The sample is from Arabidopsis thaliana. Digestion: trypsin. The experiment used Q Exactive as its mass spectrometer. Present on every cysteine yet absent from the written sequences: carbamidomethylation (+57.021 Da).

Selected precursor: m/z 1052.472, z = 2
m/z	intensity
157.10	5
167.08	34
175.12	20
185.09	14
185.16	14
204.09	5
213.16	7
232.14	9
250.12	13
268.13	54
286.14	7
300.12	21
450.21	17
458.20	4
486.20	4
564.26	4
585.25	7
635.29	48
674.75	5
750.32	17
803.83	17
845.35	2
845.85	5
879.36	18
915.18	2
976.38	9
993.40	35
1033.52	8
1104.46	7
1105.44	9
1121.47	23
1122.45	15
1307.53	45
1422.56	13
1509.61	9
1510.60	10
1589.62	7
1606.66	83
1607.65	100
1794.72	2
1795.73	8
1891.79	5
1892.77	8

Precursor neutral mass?
First m/z − 1.00728, then × 2: 2102.929 Da.

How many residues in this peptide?
19 residues long.

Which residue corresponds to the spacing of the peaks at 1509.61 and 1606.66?
The peaks are 97.05 apart, matching proline (P) with residue mass 97.05.

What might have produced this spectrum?
VLPSTPSDWQNEDANSMGR - very high, 99%

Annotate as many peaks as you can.
157.10 internal PS-28
167.08 internal PS-18
175.12 y1
185.09 internal PS
185.16 a2
213.16 b2
232.14 y2
268.13 internal PST-18
286.14 internal PST
300.12 internal PSD
450.21 y4
486.20 internal PSDW
564.26 y5
585.25 internal PSTPSD
635.29 y6
750.32 y7
803.83 y14^2+
845.35 y15-18^2+
845.85 y15-17^2+
879.36 y8
976.38 y9-17
993.40 y9
1104.46 y10-17
1121.47 y10
1307.53 y11
1422.56 y12
1509.61 y13
1589.62 y14-17
1606.66 y14
1607.65 y14 iso1
1794.72 y16
1891.79 y17

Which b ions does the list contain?
b2.